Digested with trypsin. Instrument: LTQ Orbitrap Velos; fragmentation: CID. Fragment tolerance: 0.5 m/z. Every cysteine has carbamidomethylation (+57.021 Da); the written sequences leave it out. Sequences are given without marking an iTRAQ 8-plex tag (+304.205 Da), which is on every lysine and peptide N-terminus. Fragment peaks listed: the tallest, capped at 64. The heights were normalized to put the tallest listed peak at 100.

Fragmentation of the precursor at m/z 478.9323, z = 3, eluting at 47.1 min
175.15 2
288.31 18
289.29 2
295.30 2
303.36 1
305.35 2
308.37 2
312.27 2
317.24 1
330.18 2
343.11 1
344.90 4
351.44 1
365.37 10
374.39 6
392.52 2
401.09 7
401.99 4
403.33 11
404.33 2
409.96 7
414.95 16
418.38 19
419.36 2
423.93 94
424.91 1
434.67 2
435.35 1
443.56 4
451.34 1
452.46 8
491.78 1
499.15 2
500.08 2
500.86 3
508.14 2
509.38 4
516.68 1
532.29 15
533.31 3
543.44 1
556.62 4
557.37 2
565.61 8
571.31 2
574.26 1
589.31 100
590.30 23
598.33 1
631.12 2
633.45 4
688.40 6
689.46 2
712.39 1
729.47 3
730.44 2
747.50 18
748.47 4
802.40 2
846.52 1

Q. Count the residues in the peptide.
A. 11 residues long.

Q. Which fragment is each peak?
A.
m/z 288.31: y2
m/z 344.90: y6^2
m/z 365.37: b5-18^2
m/z 374.39: b5^2
m/z 403.33: y3
m/z 404.33: y3 isotope
m/z 414.95: b6-18^2
m/z 418.38: b1
m/z 419.36: b1 isotope
m/z 423.93: b6^2
m/z 509.38: y10^2
m/z 532.29: y4
m/z 533.31: y4 isotope
m/z 589.31: y5
m/z 590.30: y5 isotope
m/z 633.45: b4
m/z 688.40: y6
m/z 689.46: y6 isotope
m/z 729.47: b5-18
m/z 730.44: b5-18 isotope
m/z 747.50: b5
m/z 748.47: b5 isotope
m/z 802.40: y7

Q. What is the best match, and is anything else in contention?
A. IGGTNVGEDIR - 0.99